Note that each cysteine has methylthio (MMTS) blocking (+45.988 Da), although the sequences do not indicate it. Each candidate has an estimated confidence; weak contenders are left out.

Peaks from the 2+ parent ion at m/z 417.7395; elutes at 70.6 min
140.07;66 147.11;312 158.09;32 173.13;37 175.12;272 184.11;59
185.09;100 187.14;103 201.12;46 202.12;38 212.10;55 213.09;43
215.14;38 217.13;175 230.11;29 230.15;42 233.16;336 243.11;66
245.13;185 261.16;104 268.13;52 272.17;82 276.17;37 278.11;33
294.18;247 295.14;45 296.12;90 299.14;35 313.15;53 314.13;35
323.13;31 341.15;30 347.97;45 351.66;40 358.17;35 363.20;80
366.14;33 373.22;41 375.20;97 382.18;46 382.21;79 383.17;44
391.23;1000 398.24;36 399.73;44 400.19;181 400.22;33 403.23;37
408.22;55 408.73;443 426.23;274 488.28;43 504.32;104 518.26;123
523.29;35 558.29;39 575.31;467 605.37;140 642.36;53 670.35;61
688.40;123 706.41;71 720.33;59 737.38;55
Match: QTTLPFK 99%
Mods: none; Formula: C39H63N9O11; Theoretical neutral mass: 833.4647 Da; Explained intensity: 53%; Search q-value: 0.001; Source protein: DNA topoisomerase 2-alpha (Top2a, Q01320); Organism: Mus musculus; Neutral mass: 833.464 Da
Peak assignments: y3 = 391.23 | prec-H2O++ = 408.73 | y1 = 147.11 | b4-H2O = 426.23 | y2 = 294.18 | int PF = 245.13 | int PF-CO = 217.13 | y5 = 605.37 | y6-H2O = 688.40 | y4 = 504.32 | int TL-CO = 187.14 | y6 = 706.41 | b6-H2O = 670.35 | b2-H2O = 212.10 | b3-H2O = 313.15 | b2-NH3 = 213.09 | y3-H2O = 373.22 | int TL = 215.14 | a2 = 202.12 | y2-H2O = 276.17 | b3-NH3 = 314.13 | b5-H2O = 523.29 | b2 = 230.11

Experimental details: The sample derives from Mus musculus. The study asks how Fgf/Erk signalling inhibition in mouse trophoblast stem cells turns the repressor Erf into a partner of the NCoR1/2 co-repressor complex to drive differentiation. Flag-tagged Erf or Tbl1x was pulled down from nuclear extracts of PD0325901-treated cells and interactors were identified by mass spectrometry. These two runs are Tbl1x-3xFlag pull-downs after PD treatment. The sample: strain: TSGFP trophoblast stem cell line; material: trophoblast stem cells; genotype: Tbl1x-3xFlag overexpression; treatment: PD0325901; dose: 3 µM; extract: anti-FLAG co-immunoprecipitation of nuclear extract, on-bead digest; method: Orbitrap Fusion Lumos. Digestion enzyme: trypsin. Fragmentation: HCD.